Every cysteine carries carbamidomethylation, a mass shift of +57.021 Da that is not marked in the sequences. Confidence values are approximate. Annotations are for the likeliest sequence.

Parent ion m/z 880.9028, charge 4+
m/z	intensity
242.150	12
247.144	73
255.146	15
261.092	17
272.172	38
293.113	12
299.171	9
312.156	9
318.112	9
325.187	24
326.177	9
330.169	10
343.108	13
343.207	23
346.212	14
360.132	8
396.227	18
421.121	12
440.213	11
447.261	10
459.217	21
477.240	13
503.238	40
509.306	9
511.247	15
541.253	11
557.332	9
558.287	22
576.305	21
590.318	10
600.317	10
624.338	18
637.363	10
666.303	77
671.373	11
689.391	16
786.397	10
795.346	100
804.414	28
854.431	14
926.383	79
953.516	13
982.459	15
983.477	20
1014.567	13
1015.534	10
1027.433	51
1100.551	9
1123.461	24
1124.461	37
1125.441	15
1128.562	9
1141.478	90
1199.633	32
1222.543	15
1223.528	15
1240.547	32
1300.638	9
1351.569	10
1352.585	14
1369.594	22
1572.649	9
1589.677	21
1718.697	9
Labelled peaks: y6 = 795.346, y9 = 1141.478, y7 = 926.383, y5 = 666.303, b2 = 247.144, y8 = 1027.433, y4 = 503.238, y2 = 272.172, y9-NH3 = 1124.461, b11 = 1199.633, y10 = 1240.547, b7 = 804.414, internal-PIN = 325.187, y9-H2O = 1123.461, y3 = 343.207, y11 = 1369.594, b5-H2O = 558.287, b5 = 576.305, y13 = 1589.677, internal-PINA = 396.227, internal-ME = 261.092, b6 = 689.391, y10-NH3 = 1223.528, y10-H2O = 1222.543, y2-NH3 = 255.146, b3 = 346.212, internal-YE = 293.113, internal-CME = 421.121, internal-LQ = 242.150, internal-DPIN = 440.213, b6-H2O = 671.373, y11-H2O = 1351.569, internal-VTE = 330.169, b4 = 447.261, b7-H2O = 786.397, internal-PINALQ = 637.363, internal-VTE-H2O = 312.156, internal-MEG = 318.112, y13-NH3 = 1572.649, internal-INA = 299.171, internal-PINAL = 509.306, internal-QAC = 360.132
Ranking:
* VFVTEIDPINALQACMEGYEVNTMEYCAPR 99%
Molecular formula: C152H234N38O50S4; Monoisotopic mass: 3519.5819 Da; Precursor error: +0.1 ppm; Stretches of unproven order: V1-F2, P8-A11, L12-E17, G18-Y19, P29-R30

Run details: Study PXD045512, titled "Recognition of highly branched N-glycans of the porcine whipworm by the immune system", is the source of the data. The material is from Trichuris suis. Proteolysis: trypsin. Data acquired on Q Exactive.